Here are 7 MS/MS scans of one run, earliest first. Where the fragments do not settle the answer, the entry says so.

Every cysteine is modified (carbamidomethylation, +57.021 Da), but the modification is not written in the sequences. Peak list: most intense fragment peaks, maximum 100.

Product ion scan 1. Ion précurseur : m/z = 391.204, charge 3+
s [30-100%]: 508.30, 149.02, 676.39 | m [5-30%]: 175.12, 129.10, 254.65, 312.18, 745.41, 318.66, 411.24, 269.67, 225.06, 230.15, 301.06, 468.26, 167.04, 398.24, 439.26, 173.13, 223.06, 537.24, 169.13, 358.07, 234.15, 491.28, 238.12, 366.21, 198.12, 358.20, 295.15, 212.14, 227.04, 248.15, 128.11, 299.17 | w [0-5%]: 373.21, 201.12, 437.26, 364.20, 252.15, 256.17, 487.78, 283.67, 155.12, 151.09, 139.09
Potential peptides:
  VTKS[Phospho]PAPVHR, almost certain, 99%
Chemical formula: C48H83N16O16P
Calculated monoisotopic mass: 1170.5911 Da
Labelled peaks: 173.13 [a2] | 175.12 [y1] | 201.12 [b2] | 212.14 [int(TK-H2O)] | 230.15 [int(TK)] | 248.15 [b5-H3PO4^2] | 254.65 [y4^2] | 283.67 [b6-H3PO4^2] | 295.15 [y2-NH3] | 312.18 [y2] | 373.21 [y7-H3PO4^2] | 398.24 [b4-H3PO4] | 411.24 [y3] | 437.26 [y8-H3PO4^2] | 487.78 [y9-H3PO4^2] | 508.30 [y4] | 676.39 [y6] | 745.41 [y7-H3PO4]

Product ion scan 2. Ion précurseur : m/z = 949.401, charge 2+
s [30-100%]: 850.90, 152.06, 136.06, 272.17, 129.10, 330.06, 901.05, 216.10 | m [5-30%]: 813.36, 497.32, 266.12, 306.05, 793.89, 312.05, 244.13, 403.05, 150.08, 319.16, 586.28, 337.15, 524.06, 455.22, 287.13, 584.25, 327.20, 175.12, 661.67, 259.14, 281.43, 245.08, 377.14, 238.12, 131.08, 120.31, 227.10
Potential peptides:
  SAGAPASVSGQDADGSTS[Phospho]PR, more likely than not, 75%
  SAGAPASVSGQDADGS[Phospho]TSPR, less likely, 10%
  another sequence or form, less likely, 15%
Labelled peaks under the best match: 131.08 [a2] | 175.12 [y1] | 216.10 [b3] | 259.14 [a4] | 272.17 [y2] | 287.13 [b4] | 455.22 [b6] | 586.28 [y6-H3PO4]

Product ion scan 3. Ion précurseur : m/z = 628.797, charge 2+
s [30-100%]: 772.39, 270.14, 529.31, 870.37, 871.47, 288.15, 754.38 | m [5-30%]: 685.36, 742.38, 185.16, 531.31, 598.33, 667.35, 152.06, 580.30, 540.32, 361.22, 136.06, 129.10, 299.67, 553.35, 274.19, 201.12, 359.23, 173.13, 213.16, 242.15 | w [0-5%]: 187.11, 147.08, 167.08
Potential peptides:
  SSLVSSS[Phospho]PASVR, almost certain, 98%
Chemical formula: C48H86N15O22P
Calculated monoisotopic mass: 1255.5809 Da
Labelled peaks: 147.08 [a2] | 173.13 [int(SL-CO)] | 185.16 [int(LV-CO)] | 187.11 [int(VS)] | 201.12 [int(SL)] | 213.16 [int(LV)] | 270.14 [b3-H2O] | 274.19 [y2] | 288.15 [b3] | 299.67 [y6-H3PO4^2] | 361.22 [y3] | 529.31 [y5] | 598.33 [y6-H3PO4] | 685.36 [y7-H3PO4] | 772.39 [y8-H3PO4] | 870.37 [y8]

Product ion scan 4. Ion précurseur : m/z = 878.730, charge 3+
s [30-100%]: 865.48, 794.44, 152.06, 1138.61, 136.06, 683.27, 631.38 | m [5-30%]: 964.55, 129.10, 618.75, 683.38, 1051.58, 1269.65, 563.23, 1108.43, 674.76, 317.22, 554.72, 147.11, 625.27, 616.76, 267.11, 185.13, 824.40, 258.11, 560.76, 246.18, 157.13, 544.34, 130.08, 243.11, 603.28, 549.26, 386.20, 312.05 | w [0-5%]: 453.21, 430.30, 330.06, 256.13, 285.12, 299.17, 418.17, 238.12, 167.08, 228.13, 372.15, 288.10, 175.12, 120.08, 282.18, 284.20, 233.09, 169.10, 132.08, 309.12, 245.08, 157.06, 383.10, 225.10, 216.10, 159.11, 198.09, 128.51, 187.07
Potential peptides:
  GGTS[Phospho]PAKEDANQEMSSVAYSNLAVK, almost certain, 98%
Chemical formula: C106H173N30O44PS
Calculated monoisotopic mass: 2633.1680 Da
Labelled peaks: 129.10 [y1-H2O] | 130.08 [y1-NH3] | 147.11 [y1] | 157.13 [int(LA-CO)] | 159.11 [y3^2] | 169.10 [int(PA)] | 185.13 [int(LA)] | 187.07 [int(DA)] | 198.09 [b3-H2O] | 216.10 [b3] | 228.13 [int(NL)] | 243.11 [int(NQ)] | 245.08 [int(ED)] | 246.18 [y2] | 258.11 [int(QE)] | 284.20 [int(LAV)] | 285.12 [b4-H3PO4] | 299.17 [int(NLA)] | 317.22 [y3] | 372.15 [int(NQE)] | 383.10 [b4] | 386.20 [int(SNLA)] | 430.30 [y4] | 453.21 [b6-H3PO4] | 544.34 [y5] | 554.72 [b11^2] | 618.75 [b12^2] | 631.38 [y6] | 674.76 [b13-NH3^2] | 683.27 [b13^2] | 794.44 [y7] | 865.48 [y8] | 964.55 [y9] | 1051.58 [y10] | 1108.43 [b11] | 1138.61 [y11] | 1269.65 [y12]

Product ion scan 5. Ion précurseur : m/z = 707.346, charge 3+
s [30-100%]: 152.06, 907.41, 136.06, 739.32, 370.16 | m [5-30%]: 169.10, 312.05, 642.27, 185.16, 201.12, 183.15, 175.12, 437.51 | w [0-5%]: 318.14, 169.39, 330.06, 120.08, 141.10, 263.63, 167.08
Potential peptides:
  VTPLPSLAS[Phospho]PAVPAPGYCSR, more likely than not, 70%
  VTPLPS[Phospho]LASPAVPAPGYCSR, less likely, 10%
  VT[Phospho]PLPSLASPAVPAPGYCSR, less likely, 5%
Labelled peaks under the best match: 141.10 [int(PA-CO)] | 169.10 [int(PA)] | 175.12 [y1] | 201.12 [b2] | 318.14 [int(PGY)] | 370.16 [y6^2] | 642.27 [y5] | 739.32 [y6] | 907.41 [y8]

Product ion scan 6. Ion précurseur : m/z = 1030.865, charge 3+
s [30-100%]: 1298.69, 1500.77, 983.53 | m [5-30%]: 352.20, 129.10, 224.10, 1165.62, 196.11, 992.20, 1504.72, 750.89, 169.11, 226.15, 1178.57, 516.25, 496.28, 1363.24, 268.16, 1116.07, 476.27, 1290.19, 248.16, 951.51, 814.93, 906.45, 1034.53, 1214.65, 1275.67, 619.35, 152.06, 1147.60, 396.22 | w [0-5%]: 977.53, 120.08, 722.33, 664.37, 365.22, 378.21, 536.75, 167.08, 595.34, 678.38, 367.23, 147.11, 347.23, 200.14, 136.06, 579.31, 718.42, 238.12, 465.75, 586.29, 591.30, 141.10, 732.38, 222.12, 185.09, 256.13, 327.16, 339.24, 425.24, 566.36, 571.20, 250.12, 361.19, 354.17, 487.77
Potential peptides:
  T[Phospho]SPKPAVVETVTTAKPQQIQALMDEVTK, about even, 55%
  TS[Phospho]PKPAVVETVTTAKPQQIQALMDEVTK, about even, 40%
Labelled peaks under the best match: 129.10 [y1-H2O] | 147.11 [y1] | 248.16 [y2] | 268.16 [int(PAV)] | 347.23 [y3] | 354.17 [int(PQQ)] | 367.23 [int(PAVV)] | 396.22 [b4-H3PO4] | 476.27 [y4] | 496.28 [int(PAVVE)] | 536.75 [b10-H2O^2] | 586.29 [b11-H2O^2] | 591.30 [y5] | 722.33 [y6] | 750.89 [y13^2] | 814.93 [y14^2] | 906.45 [y8] | 951.51 [y17^2] | 1034.53 [y9] | 1116.07 [y20^2] | 1147.60 [y10] | 1165.62 [y21^2] | 1275.67 [y11] | 1290.19 [y24-H2O^2] | 1363.24 [y25^2] | 1500.77 [y13]

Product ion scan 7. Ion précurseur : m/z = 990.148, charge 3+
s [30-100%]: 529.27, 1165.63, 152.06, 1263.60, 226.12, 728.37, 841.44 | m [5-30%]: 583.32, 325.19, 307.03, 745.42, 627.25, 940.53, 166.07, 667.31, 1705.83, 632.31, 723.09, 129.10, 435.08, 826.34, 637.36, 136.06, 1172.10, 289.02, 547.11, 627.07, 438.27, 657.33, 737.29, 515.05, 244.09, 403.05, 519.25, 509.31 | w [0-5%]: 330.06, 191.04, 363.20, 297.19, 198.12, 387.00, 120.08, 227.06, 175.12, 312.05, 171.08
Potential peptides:
  KFQDLLSEENESTALPQVLAQPS[Phospho]TSR, highly likely, 85%
  another sequence or form, less likely, 15%
Chemical formula: C124H203N34O48P
Calculated monoisotopic mass: 2967.4227 Da
Labelled peaks: 120.08 [Imm-F] | 175.12 [y1] | 198.12 [int(PQ-CO)] | 226.12 [int(PQ)] | 244.09 [int(QD)] | 325.19 [int(PQV)] | 363.20 [y3] | 438.27 [int(LPQV)] | 509.31 [int(PQVLA)] | 519.25 [b4] | 529.27 [y5-H3PO4] | 583.32 [y11-H3PO4^2] | 627.25 [y5] | 632.31 [y11^2] | 637.36 [int(PQVLAQ)] | 657.33 [y6-H3PO4] | 667.31 [b11^2] | 728.37 [y7-H3PO4] | 737.29 [y6-H2O] | 745.42 [b6] | 826.34 [y7] | 841.44 [y8-H3PO4] | 940.53 [y9-H3PO4] | 1165.63 [y11-H3PO4] | 1263.60 [y11] | 1705.83 [b15]

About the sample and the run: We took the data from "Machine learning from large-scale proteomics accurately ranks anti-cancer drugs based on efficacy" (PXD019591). Sample species: Homo sapiens. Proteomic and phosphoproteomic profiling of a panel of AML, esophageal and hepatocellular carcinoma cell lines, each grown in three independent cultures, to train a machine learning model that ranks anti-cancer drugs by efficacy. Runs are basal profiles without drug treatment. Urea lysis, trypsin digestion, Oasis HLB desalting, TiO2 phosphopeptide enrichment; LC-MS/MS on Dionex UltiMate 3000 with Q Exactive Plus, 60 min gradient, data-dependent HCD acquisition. The sample: material: cancer cell line. Digestion was done with trypsin. MS/MS acquired on Q Exactive Plus.